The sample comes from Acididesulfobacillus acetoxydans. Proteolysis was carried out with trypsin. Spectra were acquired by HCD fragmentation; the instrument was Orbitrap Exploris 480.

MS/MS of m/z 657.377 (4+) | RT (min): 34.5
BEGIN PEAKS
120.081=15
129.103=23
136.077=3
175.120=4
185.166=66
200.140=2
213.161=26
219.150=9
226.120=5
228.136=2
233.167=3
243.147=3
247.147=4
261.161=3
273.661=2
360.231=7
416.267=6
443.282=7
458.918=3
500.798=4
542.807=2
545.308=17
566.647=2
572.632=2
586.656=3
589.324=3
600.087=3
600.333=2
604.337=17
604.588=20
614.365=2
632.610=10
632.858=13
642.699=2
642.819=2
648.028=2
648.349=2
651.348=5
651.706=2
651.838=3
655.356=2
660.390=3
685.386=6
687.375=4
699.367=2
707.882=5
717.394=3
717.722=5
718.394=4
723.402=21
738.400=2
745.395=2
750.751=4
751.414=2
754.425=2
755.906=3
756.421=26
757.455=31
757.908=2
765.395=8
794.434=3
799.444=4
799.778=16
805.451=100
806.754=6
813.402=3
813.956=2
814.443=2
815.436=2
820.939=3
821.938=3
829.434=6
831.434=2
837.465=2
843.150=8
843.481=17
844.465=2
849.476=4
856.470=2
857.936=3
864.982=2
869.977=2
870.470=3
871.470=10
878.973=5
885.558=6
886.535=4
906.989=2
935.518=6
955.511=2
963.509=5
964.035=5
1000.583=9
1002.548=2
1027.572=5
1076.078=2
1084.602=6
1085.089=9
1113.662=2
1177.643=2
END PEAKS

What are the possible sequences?
VIFVNKLDRENANLDKVLEQLR (firm, 99%)

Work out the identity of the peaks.
175.120  y1 +R
416.267  y3 +QL
545.308  y4 +E
757.455  y6 +VL
885.558  y7 +K
443.282  y7(2+)
1000.583  y8 +D
500.798  y8(2+)
1113.662  y9 +L
614.365  y10(2+) +N
849.476  y14(2+)
566.647  y14(3+)
906.989  y15(2+) +D
642.699  y16(3+) +L
1027.572  y17(2+) +K
685.386  y17(3+)
1084.602  y18(2+) +N
723.402  y18(3+)
756.421  y19(3+) +V
805.451  y20(3+) +F
604.337  y20(4+)
843.150  y21(3+) +I
632.610  y21(4+)
213.161  b2 +VI
360.231  b3 +F
813.956  b14(2+)
871.470  b15(2+) +D
935.518  b16(2+) +K
1076.078  y18-17(2+)
185.166  a2
200.140  int NL-28
219.150  int FV-28
228.136  int NL
233.167  int IF-28
243.147  int NK
247.147  int FV
261.161  int IF
120.081  imm F
604.588  y20(4+) M+1
632.858  y21(4+) M+1
843.481  y21(3+) M+1